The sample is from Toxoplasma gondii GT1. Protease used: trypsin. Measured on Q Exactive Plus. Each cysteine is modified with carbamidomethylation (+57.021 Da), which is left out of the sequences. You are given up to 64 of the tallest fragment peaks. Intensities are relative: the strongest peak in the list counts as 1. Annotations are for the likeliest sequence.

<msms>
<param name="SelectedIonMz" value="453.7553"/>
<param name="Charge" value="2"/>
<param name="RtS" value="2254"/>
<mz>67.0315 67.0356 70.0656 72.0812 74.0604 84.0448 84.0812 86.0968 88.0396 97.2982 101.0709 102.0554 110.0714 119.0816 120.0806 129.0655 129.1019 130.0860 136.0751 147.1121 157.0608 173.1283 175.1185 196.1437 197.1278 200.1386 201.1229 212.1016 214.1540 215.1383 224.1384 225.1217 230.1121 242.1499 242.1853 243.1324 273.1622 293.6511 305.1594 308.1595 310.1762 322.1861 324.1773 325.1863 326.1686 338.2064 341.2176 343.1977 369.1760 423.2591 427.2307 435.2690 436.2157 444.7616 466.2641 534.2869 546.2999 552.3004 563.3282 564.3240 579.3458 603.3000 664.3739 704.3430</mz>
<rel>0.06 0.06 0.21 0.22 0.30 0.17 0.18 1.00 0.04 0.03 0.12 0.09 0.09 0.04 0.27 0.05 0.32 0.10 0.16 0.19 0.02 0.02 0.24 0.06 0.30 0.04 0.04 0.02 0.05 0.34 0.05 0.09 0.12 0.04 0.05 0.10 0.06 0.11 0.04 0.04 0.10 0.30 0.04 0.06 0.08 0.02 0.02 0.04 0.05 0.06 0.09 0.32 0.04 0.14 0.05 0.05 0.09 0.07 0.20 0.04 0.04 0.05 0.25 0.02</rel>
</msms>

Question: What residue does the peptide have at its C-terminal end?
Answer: Residue: arginine (R).

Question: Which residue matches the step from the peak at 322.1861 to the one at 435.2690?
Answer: The step is 113.0829; leucine or isoleucine (L/I) has residue mass 113.0841 and matches it.

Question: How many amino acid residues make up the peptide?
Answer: The peptide is 7 residues long.

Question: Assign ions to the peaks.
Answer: 175.1185 y1 +R | 322.1861 y2 +F | 435.2690 y3 +I | 563.3282 y4 +Q | 664.3739 y5 +T | 243.1324 b2 +EL | 305.1594 y2-NH3 | 546.2999 y4-NH3 | 324.1773 y5-NH3^2 | 225.1217 b2-H2O | 326.1686 b3-H2O | 102.0554 a1 | 215.1383 a2 | 212.1016 int(TQ-H2O) | 214.1540 int(QI-CO) | 230.1121 int(TQ) | 242.1499 int(QI) | 325.1863 int(LTQ-H2O) | 343.1977 int(LTQ) | 74.0604 imm(T) | 84.0448 imm(E-H2O) | 86.0968 imm(L/I) | 101.0709 imm(Q) | 120.0806 imm(F)

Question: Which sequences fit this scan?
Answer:
* ELTQIFR 0.98